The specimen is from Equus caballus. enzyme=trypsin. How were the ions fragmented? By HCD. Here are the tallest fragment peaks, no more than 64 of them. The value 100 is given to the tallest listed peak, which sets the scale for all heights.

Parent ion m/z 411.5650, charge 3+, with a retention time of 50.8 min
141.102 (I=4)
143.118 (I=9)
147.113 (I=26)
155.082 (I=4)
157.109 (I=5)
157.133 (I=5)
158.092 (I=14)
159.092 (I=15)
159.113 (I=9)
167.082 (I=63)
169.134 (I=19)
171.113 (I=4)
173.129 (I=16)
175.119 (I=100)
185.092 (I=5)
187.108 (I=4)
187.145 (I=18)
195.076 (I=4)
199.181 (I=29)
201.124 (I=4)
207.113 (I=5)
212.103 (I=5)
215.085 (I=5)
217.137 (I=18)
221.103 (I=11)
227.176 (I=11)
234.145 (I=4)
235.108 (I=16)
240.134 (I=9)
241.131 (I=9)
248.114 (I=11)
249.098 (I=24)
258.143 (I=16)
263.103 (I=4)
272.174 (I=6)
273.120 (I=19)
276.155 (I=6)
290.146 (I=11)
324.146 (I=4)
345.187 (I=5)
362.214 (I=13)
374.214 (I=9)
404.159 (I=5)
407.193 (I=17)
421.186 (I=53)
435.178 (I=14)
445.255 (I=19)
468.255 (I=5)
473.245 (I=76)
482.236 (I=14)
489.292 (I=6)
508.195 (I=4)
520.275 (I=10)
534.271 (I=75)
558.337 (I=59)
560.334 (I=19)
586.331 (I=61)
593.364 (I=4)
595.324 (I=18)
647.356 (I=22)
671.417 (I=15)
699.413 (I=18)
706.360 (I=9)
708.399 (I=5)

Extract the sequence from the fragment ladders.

A precursor at m/z 411.5650 with charge 3+ means a neutral mass of 1231.673 Da.

From the C-terminus, the y series, with water plus one proton (19.018) as its origin:
y1 175.119: +156.101 = R
y2 290.146: +115.027 = D
y3 421.186: +131.040 = M
y4 534.271: +113.085 = L/I
y5 647.356: +113.085 = L/I
Whole peptide (MH+) minus the last y ion: 585.32 = a gap of unknown composition

b ladder as read from the N-terminus, with a proton (1.007) as the base:
b ion 345.187: +344.180 = a gap of unknown composition
b ion 473.245: +128.058 = Q
b ion 586.331: +113.086 = L/I
b ion 699.413: +113.082 = L/I

The steps fix <344.180>QLLLMDR, where a mass stands for residues that they leave open. Any L could be I.

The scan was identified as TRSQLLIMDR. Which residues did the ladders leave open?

344.180 Da is TRS, whose residues add up to 344.181.
Calculated mass 1231.671 Da; observed 1231.673 Da.

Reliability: near certain
Peaks accounted for: 175.119 y1, 290.146 y2, 421.186 y3, 534.271 y4, 647.356 y5, 345.187 b3, 473.245 b4, 586.331 b5, 699.413 b6, 157.109 y1-H2O, 158.092 y1-NH3, 273.120 y2-NH3, 404.159 y3-NH3, 241.131 b2-NH3, 445.255 a4, 558.337 a5, 671.417 a6, 199.181 internal LL-CO, 227.176 internal LL